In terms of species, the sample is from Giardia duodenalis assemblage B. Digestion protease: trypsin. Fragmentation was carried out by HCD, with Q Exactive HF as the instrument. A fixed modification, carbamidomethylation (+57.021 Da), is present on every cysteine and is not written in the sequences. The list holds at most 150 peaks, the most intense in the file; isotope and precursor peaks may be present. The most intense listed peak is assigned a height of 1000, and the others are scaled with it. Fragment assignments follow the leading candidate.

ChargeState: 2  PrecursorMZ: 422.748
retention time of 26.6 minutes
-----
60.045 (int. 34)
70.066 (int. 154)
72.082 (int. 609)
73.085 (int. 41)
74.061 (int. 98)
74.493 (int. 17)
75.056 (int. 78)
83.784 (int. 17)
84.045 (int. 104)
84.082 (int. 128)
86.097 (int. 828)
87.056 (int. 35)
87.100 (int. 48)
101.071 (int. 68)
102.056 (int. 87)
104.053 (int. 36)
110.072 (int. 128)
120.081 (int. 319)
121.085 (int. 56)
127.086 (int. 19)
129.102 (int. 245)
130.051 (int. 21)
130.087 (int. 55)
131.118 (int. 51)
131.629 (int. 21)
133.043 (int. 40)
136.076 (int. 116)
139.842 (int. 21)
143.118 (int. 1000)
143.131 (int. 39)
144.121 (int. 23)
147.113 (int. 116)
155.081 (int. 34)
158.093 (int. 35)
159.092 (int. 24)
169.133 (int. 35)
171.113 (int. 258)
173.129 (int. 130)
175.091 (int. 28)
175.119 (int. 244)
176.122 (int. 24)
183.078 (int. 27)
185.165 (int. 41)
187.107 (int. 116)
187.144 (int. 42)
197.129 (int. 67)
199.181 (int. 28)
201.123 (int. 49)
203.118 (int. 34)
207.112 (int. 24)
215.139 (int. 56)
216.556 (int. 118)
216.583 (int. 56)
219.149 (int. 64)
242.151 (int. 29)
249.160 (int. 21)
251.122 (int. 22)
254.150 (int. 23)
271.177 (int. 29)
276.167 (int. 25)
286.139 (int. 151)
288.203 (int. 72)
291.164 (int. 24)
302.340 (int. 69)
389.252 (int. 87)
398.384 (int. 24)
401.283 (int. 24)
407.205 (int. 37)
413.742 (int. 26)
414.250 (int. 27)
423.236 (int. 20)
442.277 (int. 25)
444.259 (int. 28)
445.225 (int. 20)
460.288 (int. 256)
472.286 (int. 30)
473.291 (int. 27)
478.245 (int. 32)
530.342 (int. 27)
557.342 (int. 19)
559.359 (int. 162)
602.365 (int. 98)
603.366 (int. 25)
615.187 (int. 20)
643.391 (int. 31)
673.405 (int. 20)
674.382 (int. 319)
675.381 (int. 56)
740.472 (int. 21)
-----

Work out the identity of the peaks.
72.08: imm V; 73.09: imm V isotope; 74.06: imm T; 86.10: imm L/I; 87.10: imm L/I isotope; 143.12: a2; 144.12: a2 isotope; 158.09: y1-NH3; 171.11: b2; 175.12: y1; 176.12: y1 isotope; 187.14: internal TI-CO; 197.13: internal TI-H2O; 215.14: internal TI; 271.18: y2-NH3; 286.14: b3; 288.20: y2; 389.25: y3; 413.74: prec-H2O++; 442.28: y4-H2O; 460.29: y4; 559.36: y5; 674.38: y6; 675.38: y6 isotope

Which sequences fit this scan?
GIDVATIR, near certain

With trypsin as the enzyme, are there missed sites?
Missed cleavages: none.

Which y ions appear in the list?
y1, y2, y3, y4, y5 and y6.